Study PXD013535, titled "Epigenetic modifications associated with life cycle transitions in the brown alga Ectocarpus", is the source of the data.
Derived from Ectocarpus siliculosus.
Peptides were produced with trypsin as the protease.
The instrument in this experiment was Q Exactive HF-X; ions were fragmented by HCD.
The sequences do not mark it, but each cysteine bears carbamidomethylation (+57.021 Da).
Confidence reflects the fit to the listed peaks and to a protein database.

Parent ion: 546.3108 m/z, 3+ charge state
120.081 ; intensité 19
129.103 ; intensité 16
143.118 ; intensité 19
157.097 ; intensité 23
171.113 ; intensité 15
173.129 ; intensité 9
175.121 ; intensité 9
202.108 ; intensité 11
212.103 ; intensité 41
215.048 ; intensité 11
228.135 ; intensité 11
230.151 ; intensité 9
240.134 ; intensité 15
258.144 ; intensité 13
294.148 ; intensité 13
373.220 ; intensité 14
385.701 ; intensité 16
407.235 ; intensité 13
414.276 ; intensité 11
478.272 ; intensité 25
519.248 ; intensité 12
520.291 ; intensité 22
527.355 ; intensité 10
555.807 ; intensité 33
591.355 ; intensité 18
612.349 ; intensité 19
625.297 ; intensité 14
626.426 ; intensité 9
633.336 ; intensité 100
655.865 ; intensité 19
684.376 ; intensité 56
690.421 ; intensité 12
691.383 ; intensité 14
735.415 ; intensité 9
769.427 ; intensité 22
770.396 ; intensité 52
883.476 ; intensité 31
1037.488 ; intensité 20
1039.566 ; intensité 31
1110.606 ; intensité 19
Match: VGLGSLAGVIHPYPTR
Estimated confidence: very strong
Could also be: none
Mods: none; Calculated mass: 1635.9097 Da; Bond coverage: 12 of 15; Source protein: Mercuric reductase A (Esi_0098_0083, D7G9I3); Organism: Ectocarpus siliculosus; Precursor neutral mass: 1635.911 Da
Fragment matches: 129.103 = a2+, 143.118 = internal GL-CO, 157.097 = b2+, 171.113 = internal GL, 175.121 = y1+, 228.135 = internal GLG, 240.134 = internal LGS-H2O, 258.144 = internal LGS, 373.220 = y3+, 385.701 = y6++, 520.291 = y9++, 555.807 = y10++, 612.349 = y11++, 633.336 = y5+, 655.865 = y12++, 684.376 = y13++, 769.427 = y15++, 770.396 = y6+, 883.476 = y7+, 1039.566 = y9+, 1110.606 = y10+
Likely co-fragmented peptide: AKHDEIEDVPNLEVLALM(ox)K [z=4] - 294.148 = y2+, 407.235 = y3+, 478.272 = y4+, 591.355 = y5+, 690.421 = y6+, 1037.488 = b9+